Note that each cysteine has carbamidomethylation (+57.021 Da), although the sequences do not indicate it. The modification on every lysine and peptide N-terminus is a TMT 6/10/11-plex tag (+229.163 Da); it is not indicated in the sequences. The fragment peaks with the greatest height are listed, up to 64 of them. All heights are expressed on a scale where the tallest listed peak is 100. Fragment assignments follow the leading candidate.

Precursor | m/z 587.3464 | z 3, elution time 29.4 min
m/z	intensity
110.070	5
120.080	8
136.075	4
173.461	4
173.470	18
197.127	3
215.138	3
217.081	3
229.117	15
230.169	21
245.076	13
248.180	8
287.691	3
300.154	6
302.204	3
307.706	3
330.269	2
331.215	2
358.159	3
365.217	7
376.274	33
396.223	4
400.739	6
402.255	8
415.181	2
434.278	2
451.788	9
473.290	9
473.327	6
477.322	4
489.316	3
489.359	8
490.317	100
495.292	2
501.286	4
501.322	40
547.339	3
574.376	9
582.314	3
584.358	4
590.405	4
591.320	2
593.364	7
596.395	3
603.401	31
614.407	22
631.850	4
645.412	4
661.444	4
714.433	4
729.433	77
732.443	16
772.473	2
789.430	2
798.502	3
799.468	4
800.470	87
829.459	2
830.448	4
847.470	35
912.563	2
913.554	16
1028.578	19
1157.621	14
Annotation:
  376.27 y1 +K
  490.32 y2 +N
  603.40 y3 +I
  302.20 y3++
  732.44 y4 +E
  847.47 y5 +D
  331.22 b1 +T
  402.26 b2 +A
  501.32 b3 +V
  614.41 b4 +I
  729.43 b5 +D
  800.47 b6 +A
  913.55 b7 +I
  1028.58 b8 +D
  1157.62 b9 +E
  473.29 y2-NH3
  714.43 y4-H2O
  829.46 y5-H2O
  830.45 y5-NH3
  596.40 b4-H2O
  473.33 a3
  772.47 a6
  217.08 int. DE-CO
  229.12 int. ID
  245.08 int. DE
  300.15 int. IDA
  358.16 int. IDE
  415.18 int. DAID
  230.17 cleaved tag
Likeliest peptide: TAVIDAIDEINK
Posterior probability: 99%
PTMs: only the fixed ones | Molecular formula: C72[13C]8H136N16[15N]2O25 | Error: +2.3 ppm | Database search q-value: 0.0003 | Protein: DH domain-containing protein (CTHT_0053690, G0SBI4) | Residues the ladder does not order: none

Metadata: The sample comes from Thermochaetoides thermophila. Conditions of this sample: strain: CGMCC 3.17990; material: mycelium; medium: CCM medium; time: 3 days growth; temperature: 30, 50 and 55 °C mixed in one TMT set; fraction: 13. The peptides result from digestion with trypsin. Instrument used: Q Exactive Plus. Fragmentation used: HCD.